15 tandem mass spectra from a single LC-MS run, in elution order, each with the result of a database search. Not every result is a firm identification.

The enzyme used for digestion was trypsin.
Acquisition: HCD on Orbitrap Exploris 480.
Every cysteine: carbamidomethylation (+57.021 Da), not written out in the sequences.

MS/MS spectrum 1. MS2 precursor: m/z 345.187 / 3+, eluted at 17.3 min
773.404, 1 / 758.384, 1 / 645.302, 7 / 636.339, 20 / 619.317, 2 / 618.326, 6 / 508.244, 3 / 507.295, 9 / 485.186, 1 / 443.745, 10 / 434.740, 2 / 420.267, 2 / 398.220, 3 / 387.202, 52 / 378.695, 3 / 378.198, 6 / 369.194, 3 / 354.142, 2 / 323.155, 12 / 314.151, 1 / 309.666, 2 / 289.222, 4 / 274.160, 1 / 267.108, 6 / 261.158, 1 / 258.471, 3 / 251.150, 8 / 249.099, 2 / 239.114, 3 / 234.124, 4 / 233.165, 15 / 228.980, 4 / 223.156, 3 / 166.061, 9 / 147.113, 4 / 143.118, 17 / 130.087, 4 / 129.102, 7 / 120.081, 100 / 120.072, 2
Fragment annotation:
120.081	imm. F
129.102	y(1)-H2O
130.087	y(1)-NH3
147.113	y(1)
223.156	IH-CO internal
233.165	a(2)
239.114	HE-CO internal
249.099	HE-H2O internal
251.150	IH internal
258.471	y(6)+++
261.158	b(2)
267.108	HE internal
274.160	MK(+14.02) internal
289.222	y(2)
309.666	y(5)-H2O++
354.142	HES internal
378.198	y(6)-H2O++
378.695	y(6)-NH3++
387.202	y(6)++
398.220	b(3)
420.267	y(3)
434.740	y(7)-H2O++
443.745	y(7)++
485.186	HESM internal
507.295	y(4)
618.326	y(5)-H2O
619.317	y(5)-NH3
636.339	y(5)
773.404	y(6)
Plausible peptides:
1) FIHESMK(+14.02)K (0.90)

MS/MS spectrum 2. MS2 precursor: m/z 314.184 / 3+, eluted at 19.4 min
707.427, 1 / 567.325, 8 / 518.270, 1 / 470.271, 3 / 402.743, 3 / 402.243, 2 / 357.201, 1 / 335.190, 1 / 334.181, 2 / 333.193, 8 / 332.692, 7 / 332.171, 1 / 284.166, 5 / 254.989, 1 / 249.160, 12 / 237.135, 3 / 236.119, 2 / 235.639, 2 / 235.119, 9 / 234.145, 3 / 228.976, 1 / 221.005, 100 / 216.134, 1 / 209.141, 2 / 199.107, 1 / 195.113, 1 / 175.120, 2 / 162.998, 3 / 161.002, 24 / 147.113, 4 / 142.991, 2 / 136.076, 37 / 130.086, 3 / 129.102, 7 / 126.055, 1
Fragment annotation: -
Plausible peptides: unassigned

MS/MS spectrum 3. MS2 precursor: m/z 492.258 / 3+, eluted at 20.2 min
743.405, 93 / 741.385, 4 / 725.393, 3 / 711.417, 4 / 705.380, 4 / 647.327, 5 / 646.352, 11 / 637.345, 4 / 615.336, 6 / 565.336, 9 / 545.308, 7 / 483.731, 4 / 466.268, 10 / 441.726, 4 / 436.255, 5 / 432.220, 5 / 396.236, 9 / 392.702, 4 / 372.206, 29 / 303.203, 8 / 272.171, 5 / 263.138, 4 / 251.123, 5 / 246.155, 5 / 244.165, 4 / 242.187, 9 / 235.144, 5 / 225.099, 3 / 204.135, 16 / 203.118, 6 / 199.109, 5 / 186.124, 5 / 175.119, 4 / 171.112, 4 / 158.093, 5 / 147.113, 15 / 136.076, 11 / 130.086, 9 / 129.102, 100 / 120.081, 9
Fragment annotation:
120.081	imm. F
129.102	y(1)-H2O
130.086	y(1)-NH3
147.113	y(1)
396.236	b(4)
637.345	b(7)
647.327	y(6)-NH3
Plausible peptides:
1) RPAAPSGTAQNFGAK isolated at M+2 (0.55)
2) KINDYVEKGSHGK (0.10)
Different peptides fit this precursor.

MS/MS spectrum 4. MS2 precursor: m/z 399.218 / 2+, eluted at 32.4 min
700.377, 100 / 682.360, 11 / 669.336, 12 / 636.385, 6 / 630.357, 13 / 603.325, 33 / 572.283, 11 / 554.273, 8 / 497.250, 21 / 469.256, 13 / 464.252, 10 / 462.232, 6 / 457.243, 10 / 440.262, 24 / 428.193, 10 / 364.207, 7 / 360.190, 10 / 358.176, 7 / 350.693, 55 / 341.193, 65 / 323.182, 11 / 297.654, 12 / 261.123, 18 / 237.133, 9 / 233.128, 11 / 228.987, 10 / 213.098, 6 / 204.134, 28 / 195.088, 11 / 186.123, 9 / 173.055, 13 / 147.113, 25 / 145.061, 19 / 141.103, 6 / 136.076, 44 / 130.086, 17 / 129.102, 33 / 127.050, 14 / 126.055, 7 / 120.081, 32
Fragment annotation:
129.102	y(1)-H2O
130.086	y(1)-NH3
136.076	imm. Y
147.113	y(1)
186.123	y(2)-H2O
195.088	HG internal
204.134	y(2)
233.128	PY-CO internal
237.133	VH internal
261.123	PY internal
297.654	b(5)++
323.182	y(3)-H2O
341.193	y(3)
350.693	y(6)++
358.176	b(3)
360.190	PYV internal
440.262	y(4)
457.243	b(4)
497.250	PYVH internal
554.273	PYVHG internal
603.325	y(5)
700.377	y(6)
Plausible peptides:
1) PPYVHGK (0.99)

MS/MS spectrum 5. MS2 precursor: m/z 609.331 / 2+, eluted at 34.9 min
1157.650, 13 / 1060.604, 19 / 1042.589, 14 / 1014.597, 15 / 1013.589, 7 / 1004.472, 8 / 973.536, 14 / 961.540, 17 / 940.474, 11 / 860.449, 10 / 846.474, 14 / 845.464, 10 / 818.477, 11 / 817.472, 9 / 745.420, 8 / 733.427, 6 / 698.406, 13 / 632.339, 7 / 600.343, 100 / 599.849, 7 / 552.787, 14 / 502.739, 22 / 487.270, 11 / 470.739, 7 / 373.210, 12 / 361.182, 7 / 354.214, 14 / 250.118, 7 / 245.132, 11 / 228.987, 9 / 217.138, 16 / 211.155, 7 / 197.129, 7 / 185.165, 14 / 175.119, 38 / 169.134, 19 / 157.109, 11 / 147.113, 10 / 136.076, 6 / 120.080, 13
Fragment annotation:
157.109	y(1)-H2O
175.119	y(1)
217.138	a(2)
245.132	b(2)
361.182	y(3)
373.210	y(6)++
487.270	y(8)++
552.787	y(9)++
632.339	y(5)
745.420	y(6)
860.449	y(7)
973.536	y(8)
Plausible peptides:
1) LMLDLK(+14.02)EGER (0.65)
2) LMLDLKE(+14.02)GER (0.20)
Positional isomers that this scan does not fully resolve.

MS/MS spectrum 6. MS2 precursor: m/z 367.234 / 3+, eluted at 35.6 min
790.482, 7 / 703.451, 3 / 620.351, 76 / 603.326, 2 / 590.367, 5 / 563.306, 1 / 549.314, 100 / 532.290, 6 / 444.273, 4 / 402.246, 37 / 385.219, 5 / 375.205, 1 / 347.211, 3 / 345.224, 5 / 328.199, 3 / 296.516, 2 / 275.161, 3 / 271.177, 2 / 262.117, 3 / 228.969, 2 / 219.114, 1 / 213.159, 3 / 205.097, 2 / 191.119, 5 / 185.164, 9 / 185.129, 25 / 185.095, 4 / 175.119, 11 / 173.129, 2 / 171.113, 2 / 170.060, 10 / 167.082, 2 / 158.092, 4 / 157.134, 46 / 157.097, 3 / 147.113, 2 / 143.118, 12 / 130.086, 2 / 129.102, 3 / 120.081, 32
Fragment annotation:
120.081	imm. F
129.102	y(1)-H2O
130.086	y(1)-NH3
147.113	y(1)
185.129	y(3)-NH3++
185.164	a(2)
213.159	b(2)
296.516	y(8)+++
347.211	GFK(+14.02) internal
444.273	y(8)++
590.367	y(5)
703.451	y(6)
790.482	y(7)
Plausible peptides:
1) VLPSLGFK(+14.02)PK (0.65)

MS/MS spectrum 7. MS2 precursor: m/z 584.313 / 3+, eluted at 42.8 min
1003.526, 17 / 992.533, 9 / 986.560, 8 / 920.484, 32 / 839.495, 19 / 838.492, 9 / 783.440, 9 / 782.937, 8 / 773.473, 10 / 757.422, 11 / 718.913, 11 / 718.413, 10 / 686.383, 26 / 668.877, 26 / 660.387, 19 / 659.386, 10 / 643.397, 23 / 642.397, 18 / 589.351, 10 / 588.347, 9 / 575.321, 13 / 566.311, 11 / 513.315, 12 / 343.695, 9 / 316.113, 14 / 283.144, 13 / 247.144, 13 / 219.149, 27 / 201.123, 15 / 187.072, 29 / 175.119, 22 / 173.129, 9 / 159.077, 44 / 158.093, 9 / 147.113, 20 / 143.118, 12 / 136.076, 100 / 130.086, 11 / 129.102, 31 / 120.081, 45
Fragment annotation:
129.102	y(1)-H2O
130.086	y(1)-NH3
136.076	imm. Y
147.113	y(1)
159.077	a(2)
187.072	b(2)
316.113	b(3)
668.877	y(12)++
718.413	y(13)++
718.913	y(13)++ isotope
782.937	y(14)++
783.440	y(14)++ isotope
Plausible peptides:
1) DAEVTGK(+14.02)YENGVLTLK (0.25)
2) DAEVTGKYE(+14.02)NGVLTLK (0.10)
Positional isomers that this scan does not fully resolve.

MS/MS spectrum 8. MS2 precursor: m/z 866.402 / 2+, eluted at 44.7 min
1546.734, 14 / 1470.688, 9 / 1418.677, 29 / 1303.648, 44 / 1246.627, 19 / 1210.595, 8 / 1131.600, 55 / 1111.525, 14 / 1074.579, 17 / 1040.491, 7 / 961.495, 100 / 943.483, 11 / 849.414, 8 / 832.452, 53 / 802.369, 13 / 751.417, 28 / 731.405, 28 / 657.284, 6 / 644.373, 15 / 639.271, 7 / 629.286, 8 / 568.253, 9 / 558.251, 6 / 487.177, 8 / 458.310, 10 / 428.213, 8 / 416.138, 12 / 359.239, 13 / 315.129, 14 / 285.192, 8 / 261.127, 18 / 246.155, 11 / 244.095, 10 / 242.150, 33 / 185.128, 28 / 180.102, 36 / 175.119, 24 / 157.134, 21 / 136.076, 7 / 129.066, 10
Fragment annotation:
136.076	imm. Y
261.127	b(2)
1040.491	y(9)
1111.525	y(10)
1210.595	y(11)
1470.688	y(13)
Plausible peptides:
1) LM(+15.99)MEVANSGTLYEEK isolated at M+1 (0.85)

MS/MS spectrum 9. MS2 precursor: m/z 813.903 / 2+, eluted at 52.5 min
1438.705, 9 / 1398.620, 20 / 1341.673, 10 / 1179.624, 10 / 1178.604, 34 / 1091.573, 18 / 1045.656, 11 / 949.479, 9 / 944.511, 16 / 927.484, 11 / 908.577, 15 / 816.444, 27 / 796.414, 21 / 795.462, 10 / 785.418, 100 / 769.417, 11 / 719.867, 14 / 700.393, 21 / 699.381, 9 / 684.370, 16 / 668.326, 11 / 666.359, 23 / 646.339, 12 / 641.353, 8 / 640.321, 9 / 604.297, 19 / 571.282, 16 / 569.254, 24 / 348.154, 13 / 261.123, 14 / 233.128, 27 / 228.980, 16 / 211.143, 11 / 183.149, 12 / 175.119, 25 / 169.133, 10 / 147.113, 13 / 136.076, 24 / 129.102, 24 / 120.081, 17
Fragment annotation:
120.081	imm. F
129.102	y(1)-H2O
136.076	imm. Y
147.113	y(1)
348.154	SPY internal
646.339	y(6)
719.867	y(13)++
816.444	y(8)
927.484	y(9)-NH3
944.511	y(9)
1091.573	y(10)
1178.604	y(11)
1341.673	y(12)
1438.705	y(13)
Plausible peptides:
1) TSPYSFQGLGEE(+14.02)GLK (0.45)
2) TSPYSFQGLGE(+14.02)EGLK (0.45)
Positional isomers that this scan does not fully resolve.

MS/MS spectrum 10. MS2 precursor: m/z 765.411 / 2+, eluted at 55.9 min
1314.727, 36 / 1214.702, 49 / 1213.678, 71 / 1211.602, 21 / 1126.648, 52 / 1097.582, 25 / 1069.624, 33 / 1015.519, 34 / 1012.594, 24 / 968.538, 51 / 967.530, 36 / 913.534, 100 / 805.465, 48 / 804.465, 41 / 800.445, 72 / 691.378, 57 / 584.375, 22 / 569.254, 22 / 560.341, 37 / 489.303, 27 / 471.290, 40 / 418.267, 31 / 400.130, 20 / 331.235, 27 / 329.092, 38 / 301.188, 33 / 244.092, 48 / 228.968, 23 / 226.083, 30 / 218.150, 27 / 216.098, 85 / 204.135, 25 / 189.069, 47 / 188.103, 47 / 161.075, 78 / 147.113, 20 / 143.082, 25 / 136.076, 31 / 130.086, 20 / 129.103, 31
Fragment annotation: -
Plausible peptides: unassigned

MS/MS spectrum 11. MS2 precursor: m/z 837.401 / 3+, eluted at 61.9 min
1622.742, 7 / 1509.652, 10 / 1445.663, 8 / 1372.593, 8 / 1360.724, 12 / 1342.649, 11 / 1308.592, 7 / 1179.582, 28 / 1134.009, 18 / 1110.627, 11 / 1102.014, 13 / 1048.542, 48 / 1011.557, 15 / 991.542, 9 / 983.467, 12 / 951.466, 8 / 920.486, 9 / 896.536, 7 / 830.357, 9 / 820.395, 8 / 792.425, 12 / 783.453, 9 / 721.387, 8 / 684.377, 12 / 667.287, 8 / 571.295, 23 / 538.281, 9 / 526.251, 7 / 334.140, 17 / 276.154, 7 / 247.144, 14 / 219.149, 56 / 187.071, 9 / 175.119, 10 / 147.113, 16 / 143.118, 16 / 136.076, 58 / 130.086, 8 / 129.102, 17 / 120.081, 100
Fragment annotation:
129.102	y(1)-H2O
130.086	y(1)-NH3
136.076	imm. Y
147.113	y(1)
667.287	b(6)
830.357	b(7)
Plausible peptides:
1) HALQCGYCTPGMIM(+15.99)QSVWLLK isolated at M+1 (0.25)
2) HALQCGYCTPGM(+15.99)IMQSVWLLK isolated at M+1 (0.15)
3) HALQCGYCTP(+15.99)GMIMQSVWLLK isolated at M+1 (0.05)
Positional isomers that this scan does not fully resolve.

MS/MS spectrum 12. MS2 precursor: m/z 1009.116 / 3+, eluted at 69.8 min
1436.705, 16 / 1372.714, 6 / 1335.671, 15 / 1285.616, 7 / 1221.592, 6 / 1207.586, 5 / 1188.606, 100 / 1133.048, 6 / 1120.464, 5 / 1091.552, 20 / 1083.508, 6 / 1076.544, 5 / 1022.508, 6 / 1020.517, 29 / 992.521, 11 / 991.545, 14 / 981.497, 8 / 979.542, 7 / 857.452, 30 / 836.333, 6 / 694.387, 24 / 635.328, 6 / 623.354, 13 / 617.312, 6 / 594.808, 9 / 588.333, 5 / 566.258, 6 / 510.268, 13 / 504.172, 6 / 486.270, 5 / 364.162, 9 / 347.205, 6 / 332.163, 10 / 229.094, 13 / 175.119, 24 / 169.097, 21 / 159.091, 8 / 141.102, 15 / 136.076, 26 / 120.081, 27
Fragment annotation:
120.081	imm. F
136.076	imm. Y
141.102	PA-CO internal
159.091	imm. W
169.097	PA internal
175.119	y(1)
229.094	b(3)
332.163	PAY internal
347.205	y(3)
504.172	b(5)-NH3
510.268	y(4)
566.258	PAYYA internal
594.808	y(10)++
623.354	y(5)
694.387	y(6)
836.333	b(7)
857.452	y(7)
1020.517	y(8)
1091.552	y(9)
1120.464	b(9)
1188.606	y(10)
1335.671	y(11)
1436.705	y(12)
Plausible peptides:
1) GGNYEWEFHM(+15.99)YGTTFPAYYALYATR isolated at M+1 (0.90)
2) GGNYEW(+15.99)EFHMYGTTFPAYYALYATR isolated at M+1 (0.05)
Positional isomers that this scan does not fully resolve.

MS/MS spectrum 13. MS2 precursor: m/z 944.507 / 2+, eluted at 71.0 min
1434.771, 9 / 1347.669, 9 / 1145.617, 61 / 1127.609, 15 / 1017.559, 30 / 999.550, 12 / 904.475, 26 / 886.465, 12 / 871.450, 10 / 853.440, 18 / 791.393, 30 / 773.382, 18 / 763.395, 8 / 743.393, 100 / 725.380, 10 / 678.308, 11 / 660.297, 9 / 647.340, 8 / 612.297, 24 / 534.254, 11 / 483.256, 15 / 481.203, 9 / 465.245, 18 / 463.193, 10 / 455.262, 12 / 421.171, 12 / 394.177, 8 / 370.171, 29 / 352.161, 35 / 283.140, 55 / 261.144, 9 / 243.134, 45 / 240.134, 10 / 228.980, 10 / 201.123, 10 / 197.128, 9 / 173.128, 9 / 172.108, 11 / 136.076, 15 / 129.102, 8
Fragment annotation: -
Plausible peptides: no confident match

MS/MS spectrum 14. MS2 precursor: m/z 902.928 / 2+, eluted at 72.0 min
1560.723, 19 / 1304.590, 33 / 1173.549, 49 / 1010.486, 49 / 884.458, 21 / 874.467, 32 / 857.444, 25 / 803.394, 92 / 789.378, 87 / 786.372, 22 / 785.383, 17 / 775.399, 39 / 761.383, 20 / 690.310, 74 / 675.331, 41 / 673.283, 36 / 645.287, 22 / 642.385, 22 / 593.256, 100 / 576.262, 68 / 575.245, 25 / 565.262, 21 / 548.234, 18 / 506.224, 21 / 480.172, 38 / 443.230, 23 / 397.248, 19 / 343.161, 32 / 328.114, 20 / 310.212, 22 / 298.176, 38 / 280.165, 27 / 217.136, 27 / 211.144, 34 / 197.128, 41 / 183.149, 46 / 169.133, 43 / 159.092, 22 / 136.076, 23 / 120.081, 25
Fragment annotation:
136.076	imm. Y
159.092	imm. W
217.136	a(2)
1010.486	y(9)
1173.549	y(10)
1304.590	y(11)
1560.723	y(14)
Plausible peptides:
1) IMANAMYGYMGWLGAR (0.65)

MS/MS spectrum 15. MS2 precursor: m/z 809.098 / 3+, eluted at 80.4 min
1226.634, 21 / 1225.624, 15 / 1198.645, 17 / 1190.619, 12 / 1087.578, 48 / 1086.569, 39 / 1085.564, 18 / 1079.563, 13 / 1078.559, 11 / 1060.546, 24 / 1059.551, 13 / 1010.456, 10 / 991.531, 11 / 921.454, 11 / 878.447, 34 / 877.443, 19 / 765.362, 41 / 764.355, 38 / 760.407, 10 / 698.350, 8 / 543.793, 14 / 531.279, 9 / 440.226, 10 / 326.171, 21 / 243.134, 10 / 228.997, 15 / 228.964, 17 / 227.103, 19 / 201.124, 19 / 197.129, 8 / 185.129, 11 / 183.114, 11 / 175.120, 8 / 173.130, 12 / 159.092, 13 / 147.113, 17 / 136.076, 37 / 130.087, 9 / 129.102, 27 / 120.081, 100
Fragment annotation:
120.081	imm. F
129.102	y(1)-H2O
130.087	y(1)-NH3
136.076	imm. Y
147.113	y(1)
326.171	PEV internal
760.407	y(6)
764.355	b(6)
765.362	b(6) isotope
877.443	b(7)
878.447	b(7) isotope
1059.551	b(9)-H2O
1060.546	b(9)-NH3
1085.564	y(9)
1086.569	y(9) isotope
1087.578	y(9) 2nd isotope
1198.645	y(10)
Plausible peptides:
1) RETVYDIISFIPEVIEELEK isolated at M+3 (0.90)